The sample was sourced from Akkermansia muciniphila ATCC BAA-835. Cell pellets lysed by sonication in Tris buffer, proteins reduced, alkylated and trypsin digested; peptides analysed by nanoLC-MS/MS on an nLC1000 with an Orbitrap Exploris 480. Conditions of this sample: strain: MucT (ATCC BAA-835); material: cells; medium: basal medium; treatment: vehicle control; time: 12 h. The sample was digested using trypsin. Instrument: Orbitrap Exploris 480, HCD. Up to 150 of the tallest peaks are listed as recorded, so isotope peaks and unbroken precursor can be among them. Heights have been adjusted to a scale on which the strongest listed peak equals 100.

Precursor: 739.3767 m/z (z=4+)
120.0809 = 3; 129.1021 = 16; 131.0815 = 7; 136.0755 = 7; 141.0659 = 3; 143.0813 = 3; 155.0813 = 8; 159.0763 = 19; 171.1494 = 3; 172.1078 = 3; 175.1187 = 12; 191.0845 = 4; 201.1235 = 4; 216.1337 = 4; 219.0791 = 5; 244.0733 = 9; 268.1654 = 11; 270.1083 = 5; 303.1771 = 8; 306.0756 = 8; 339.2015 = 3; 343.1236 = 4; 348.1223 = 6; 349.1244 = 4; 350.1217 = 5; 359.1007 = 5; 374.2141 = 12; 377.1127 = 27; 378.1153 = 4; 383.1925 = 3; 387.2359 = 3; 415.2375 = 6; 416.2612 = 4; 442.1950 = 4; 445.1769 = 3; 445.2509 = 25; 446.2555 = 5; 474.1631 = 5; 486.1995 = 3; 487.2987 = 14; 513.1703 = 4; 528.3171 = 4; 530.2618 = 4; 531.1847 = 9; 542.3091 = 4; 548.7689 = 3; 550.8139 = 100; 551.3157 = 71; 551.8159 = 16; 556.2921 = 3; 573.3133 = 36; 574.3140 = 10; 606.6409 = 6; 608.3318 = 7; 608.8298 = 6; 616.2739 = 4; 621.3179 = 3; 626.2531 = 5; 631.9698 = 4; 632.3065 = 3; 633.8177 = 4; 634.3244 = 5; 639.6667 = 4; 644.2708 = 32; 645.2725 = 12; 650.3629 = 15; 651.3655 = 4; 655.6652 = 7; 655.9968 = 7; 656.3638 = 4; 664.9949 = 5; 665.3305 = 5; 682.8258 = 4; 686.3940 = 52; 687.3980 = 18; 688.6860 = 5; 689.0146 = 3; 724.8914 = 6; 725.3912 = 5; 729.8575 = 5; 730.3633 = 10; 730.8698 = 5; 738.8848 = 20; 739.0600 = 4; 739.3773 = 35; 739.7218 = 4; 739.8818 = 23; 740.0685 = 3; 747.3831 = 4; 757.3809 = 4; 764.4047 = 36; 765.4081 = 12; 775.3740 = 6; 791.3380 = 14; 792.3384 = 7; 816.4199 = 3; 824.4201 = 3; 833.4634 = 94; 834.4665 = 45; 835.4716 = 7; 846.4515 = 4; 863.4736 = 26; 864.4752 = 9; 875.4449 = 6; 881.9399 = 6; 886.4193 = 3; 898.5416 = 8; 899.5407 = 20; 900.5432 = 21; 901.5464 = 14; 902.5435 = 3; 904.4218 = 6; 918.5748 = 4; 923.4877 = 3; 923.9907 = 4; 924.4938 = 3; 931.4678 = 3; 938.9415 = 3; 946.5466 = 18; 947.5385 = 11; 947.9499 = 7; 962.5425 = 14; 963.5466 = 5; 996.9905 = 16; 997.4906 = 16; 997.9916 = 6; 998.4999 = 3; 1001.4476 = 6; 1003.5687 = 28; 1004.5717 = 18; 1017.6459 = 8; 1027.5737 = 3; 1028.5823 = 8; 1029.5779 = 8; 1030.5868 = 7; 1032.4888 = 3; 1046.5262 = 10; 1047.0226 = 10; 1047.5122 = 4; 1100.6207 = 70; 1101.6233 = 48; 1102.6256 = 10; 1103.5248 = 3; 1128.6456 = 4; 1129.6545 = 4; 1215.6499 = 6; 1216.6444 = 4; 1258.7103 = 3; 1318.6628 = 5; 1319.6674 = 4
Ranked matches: {"SKDQANLEDIKKNYDMVVVNYAQLR": "90%"}
Mods: none
Calculated monoisotopic mass: 2953.4968 Da
Bond coverage: 16 of 24
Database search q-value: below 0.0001
Protein match: Non-specific serine/threonine protein kinase (Amuc_1769, B2UMN1)
Taxon: Akkermansia muciniphila
Residues the ladder does not order: S1-K2, Q4-A5, N6-L7, I10-Y14, Q23-L24
Peak identities: {"136.08": "Y immonium", "175.12": "y1", "216.13": "b2", "416.26": "y3", "442.20": "b4-NH3", "487.30": "y4", "530.26": "b5", "548.77": "b10-H2O++", "631.97": "b16+++", "632.31": "b16+++ M+1", "650.36": "y5", "651.37": "y5 M+1", "664.99": "b17+++", "665.33": "b17+++ M+1", "739.38": "precursor++++", "747.38": "y6-NH3", "757.38": "b7", "764.40": "y6", "765.41": "y6 M+1", "824.42": "b14++", "846.45": "y7-NH3", "863.47": "y7", "864.48": "y7 M+1", "875.44": "y22+++", "881.94": "b15++", "886.42": "b8", "938.94": "b16-NH3++", "962.54": "y8", "963.55": "y8 M+1", "996.99": "b17++", "997.49": "b17++ M+1", "997.99": "b17++ M+2", "998.50": "b17++ M+3", "1001.45": "b9", "1046.53": "b18++", "1047.02": "b18++ M+1"}
Probably co-isolated: ASCDPGLFLQAAQR [z=2] - b2 159.08, y2 303.18, y3 374.21, b4 377.11, y4 445.25, b5 474.16, b6 531.18, y5 573.31, b7 644.27, y6 686.39, b8 791.34, y7 833.46, b9 904.42, y8 946.55, y9 1003.57, y10 1100.62, b11 1103.52, y11 1215.65, y12 1318.66